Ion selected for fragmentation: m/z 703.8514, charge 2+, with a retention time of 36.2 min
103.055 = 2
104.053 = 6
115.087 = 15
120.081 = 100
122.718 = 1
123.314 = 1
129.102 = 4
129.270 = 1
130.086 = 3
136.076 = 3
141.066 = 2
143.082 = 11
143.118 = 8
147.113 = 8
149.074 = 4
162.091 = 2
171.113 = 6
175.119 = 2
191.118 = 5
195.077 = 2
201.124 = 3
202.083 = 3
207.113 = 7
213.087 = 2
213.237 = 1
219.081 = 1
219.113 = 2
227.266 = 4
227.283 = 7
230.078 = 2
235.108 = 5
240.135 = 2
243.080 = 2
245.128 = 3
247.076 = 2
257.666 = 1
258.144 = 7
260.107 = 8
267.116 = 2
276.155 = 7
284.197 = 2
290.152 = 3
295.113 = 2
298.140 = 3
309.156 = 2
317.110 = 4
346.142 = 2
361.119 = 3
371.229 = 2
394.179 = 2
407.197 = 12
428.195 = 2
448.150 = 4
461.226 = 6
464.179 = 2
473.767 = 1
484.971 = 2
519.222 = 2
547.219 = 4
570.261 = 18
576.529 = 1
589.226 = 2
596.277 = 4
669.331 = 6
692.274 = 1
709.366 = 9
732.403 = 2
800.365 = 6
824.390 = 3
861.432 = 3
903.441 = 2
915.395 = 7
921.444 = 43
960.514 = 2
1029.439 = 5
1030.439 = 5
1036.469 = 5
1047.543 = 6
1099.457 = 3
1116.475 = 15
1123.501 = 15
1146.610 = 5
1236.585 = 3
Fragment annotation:
921.444: y8
1123.501: y10
709.366: y6
143.118: a2
171.113: b2
461.226: y8^2
1036.469: y9
596.277: y5
1236.585: y11
136.076: imm Y
824.390: y7
284.197: b3
175.119: y1
371.229: b4
903.441: y8-H2O
Call: GLISDPDLNGSYR - firm
Modified residues: none
Precursor mass error: +3.2 ppm
Cleavages seen: 8 of 12
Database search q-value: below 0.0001
Residues whose order the peaks leave open: G1-L2, N9-Y12
Likely interfering peptide: AAFSNDMVYMEK, charge 2, m/z 703.31; its peaks: b2 143.082, y1 147.113, y2 276.155, b3 290.152, y3 407.197, y4 570.261, y5 669.331, y6 800.365, y7 915.395, y8 1029.439, y9 1116.475

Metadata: Enzymatic digestion was performed using trypsin. How were the ions fragmented? By HCD.